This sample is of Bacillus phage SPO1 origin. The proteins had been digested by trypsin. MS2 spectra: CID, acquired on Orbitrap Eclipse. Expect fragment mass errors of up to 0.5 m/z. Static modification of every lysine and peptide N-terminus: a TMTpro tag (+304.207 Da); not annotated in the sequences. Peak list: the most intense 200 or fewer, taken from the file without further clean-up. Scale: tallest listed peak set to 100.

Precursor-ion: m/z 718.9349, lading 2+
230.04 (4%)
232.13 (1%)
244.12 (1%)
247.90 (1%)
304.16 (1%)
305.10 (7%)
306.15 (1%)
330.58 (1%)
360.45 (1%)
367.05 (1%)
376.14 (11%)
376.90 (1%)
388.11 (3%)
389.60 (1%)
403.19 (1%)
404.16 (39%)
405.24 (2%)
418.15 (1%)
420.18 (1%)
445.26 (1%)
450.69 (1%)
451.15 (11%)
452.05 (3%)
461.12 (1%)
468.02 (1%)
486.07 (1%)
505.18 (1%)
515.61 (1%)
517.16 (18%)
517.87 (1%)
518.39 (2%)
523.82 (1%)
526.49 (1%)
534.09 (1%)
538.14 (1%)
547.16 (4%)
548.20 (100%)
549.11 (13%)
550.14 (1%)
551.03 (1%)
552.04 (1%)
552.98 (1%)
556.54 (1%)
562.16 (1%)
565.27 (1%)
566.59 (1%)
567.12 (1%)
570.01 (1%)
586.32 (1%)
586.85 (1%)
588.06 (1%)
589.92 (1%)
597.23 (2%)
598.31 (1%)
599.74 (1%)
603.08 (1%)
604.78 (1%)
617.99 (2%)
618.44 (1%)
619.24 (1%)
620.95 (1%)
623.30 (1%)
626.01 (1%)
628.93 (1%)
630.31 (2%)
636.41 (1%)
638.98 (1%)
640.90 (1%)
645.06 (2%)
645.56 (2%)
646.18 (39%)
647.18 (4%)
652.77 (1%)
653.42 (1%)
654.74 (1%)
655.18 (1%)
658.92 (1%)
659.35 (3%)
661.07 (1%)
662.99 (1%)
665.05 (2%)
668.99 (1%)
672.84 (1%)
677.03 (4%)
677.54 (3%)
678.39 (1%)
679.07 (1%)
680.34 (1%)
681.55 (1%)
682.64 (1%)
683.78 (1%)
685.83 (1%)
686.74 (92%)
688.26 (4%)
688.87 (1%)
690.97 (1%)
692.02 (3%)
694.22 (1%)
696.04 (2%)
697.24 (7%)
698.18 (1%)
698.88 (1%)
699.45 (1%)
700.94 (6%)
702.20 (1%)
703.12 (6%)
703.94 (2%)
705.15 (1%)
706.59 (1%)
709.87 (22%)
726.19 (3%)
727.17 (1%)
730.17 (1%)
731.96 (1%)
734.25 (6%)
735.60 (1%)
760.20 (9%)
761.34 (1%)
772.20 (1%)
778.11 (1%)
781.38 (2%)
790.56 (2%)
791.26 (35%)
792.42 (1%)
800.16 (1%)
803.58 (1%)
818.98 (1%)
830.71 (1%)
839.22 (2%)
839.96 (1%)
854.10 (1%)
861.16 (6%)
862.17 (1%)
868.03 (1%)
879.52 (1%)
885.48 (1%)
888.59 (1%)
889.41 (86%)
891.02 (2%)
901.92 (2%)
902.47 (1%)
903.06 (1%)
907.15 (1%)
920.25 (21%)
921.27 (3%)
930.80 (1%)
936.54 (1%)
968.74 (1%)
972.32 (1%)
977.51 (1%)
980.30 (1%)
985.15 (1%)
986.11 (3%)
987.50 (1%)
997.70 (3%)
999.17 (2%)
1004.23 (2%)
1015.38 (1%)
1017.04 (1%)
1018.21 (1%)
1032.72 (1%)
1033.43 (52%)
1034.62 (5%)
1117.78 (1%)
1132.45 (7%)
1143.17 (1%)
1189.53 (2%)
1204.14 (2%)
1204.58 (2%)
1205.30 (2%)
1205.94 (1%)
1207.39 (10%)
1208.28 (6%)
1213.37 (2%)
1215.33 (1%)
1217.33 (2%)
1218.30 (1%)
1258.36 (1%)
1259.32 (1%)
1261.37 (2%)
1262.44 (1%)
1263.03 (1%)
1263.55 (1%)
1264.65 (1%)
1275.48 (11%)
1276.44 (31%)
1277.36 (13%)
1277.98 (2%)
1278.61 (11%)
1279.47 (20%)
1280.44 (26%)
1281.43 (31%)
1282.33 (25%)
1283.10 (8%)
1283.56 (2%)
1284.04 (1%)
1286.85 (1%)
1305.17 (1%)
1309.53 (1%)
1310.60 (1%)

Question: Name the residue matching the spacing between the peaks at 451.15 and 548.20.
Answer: The interval measures 97.05 and matches proline (P), residue mass 97.05.

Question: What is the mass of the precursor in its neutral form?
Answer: 1435.855 Da, the result of (m/z minus 1.00728) times 2.

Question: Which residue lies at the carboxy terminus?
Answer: Lysine [K].

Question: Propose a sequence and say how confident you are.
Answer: VLEGGEPK
Probability: 99%

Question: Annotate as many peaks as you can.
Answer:
| m/z | ion |
|---|---|
| 376.14 | a1 |
| 404.16 | b1 |
| 405.24 | b1 iso1 |
| 451.15 | y1 |
| 452.05 | y1 iso1 |
| 517.16 | b2 |
| 548.20 | y2 |
| 549.11 | y2 iso1 |
| 646.18 | b3 |
| 647.18 | b3 iso1 |
| 659.35 | y3-H2O |
| 703.12 | b4 |
| 703.94 | b4 iso1 |
| 709.87 | parent-H2O++ |
| 734.25 | y4 |
| 760.20 | b5 |
| 761.34 | b5 iso1 |
| 791.26 | y5 |
| 792.42 | y5 iso1 |
| 889.41 | b6 |
| 920.25 | y6 |
| 921.27 | y6 iso1 |
| 1033.43 | y7 |
| 1034.62 | y7 iso1 |

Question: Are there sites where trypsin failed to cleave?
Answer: No, none.

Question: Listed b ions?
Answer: b1, b2, b3, b4, b5 and b6.

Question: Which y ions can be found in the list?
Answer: y1, y2, y4, y5, y6 and y7.